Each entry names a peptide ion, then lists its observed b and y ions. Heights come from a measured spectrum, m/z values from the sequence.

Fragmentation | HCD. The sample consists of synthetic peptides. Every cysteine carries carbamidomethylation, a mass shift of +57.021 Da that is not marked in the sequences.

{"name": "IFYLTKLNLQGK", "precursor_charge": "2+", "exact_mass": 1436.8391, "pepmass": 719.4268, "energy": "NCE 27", "Mz": [147.113,204.134,261.160,332.193,424.223,445.277,451.277,497.292,507.819,537.307,559.320,589.351,638.355,662.885,672.404,766.450,800.499,879.534,901.547,993.577,1014.631,1106.661,1177.694,1234.719,1291.741,1324.762], "y": [0.050,0.320,0.660,0.110,0.530,0.080,0.050,0.010,0.140,0.090,0.170,1.000,0.070,0.510,0.320,0.040,0.290,0.080,0.670,0.050,0.360,0.060,0.460,0.060,0.020,0.030], "annotation": ["y1","y2","b2","y3","b3","y4","y8++","b8++","y9++","b4","y5","y10++","b5","y11++","y6","b6","y7","b7","y8","b8","y9","b9","y10","b10","b11","y11"]}

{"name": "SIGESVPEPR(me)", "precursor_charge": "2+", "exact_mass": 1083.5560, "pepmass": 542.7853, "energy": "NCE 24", "Mz": [201.123,258.145,286.187,387.187,415.230,442.727,474.219,499.269,512.283,573.288,611.351,698.383,827.426,884.447], "y": [0.320,0.070,0.110,0.090,0.020,0.020,0.030,0.010,1.000,0.090,0.130,0.340,0.060,0.880], "annotation": ["b2","b3","y2","b4","y3","y8++","b5","y9++","y4","b6","y5","y6","y7","y8"]}

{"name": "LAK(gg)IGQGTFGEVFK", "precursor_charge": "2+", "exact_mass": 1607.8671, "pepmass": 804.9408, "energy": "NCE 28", "Mz": [147.113,185.128,294.181,393.250,427.266,522.292,540.350,579.314,597.372,658.354,712.880,725.430,726.382,748.399,782.452,827.430,883.500,884.451,1012.510,1030.568,1069.531,1182.615,1216.632,1315.700,1424.753,1462.769], "y": [0.070,0.020,0.120,0.060,0.640,0.020,0.280,0.080,0.040,0.010,0.330,0.060,0.070,0.190,0.020,0.050,0.010,0.250,0.100,0.030,1.000,0.570,0.030,0.050,0.040,0.020], "annotation": ["y1","b2","y2","y3","b3","y4","b4","y5","b5","b12++","y12++","b6","y6","y13++","b7","y7","b8","y8","y9","b9","y10","y11","b11","b12","y12","b13"]}